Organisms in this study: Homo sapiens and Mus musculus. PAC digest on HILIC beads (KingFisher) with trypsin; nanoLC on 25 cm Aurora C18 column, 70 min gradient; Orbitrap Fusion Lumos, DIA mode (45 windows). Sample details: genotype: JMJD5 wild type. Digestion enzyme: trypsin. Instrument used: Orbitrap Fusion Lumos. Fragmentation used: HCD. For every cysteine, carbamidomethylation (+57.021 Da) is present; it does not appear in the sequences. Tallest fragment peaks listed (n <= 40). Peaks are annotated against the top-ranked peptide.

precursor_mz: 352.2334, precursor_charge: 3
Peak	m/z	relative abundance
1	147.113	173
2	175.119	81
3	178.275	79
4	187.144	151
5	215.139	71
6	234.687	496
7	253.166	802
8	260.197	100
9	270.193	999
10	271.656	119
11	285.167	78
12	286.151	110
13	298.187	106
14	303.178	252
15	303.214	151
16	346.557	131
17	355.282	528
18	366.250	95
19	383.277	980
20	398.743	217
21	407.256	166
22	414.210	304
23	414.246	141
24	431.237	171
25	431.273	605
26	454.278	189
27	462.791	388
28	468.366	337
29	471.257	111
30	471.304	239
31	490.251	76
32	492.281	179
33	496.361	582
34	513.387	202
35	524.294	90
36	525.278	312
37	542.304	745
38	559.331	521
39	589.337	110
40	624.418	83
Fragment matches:
  270.19 b2
  383.28 b3
  253.17 b2-NH3
  542.30 y4-NH3
  431.27 y3
  496.36 b4
  355.28 a3
  559.33 y4
  462.79 y7-NH3++
  468.37 a4
  471.30 y7++
  147.11 y1
  303.21 y2
  414.25 y3-NH3
  346.56 precursor-NH3+++
  271.66 y4-NH3++
  366.25 b3-NH3
  624.42 b5
  285.17 QR internal
Likeliest peptide: IRLLQQRK (99%)
Elemental formula: C46H87N17O11
Precursor mass error: +1.2 ppm
Share of listed intensity explained: 68%
Backbone bonds with an ion: 7 of 7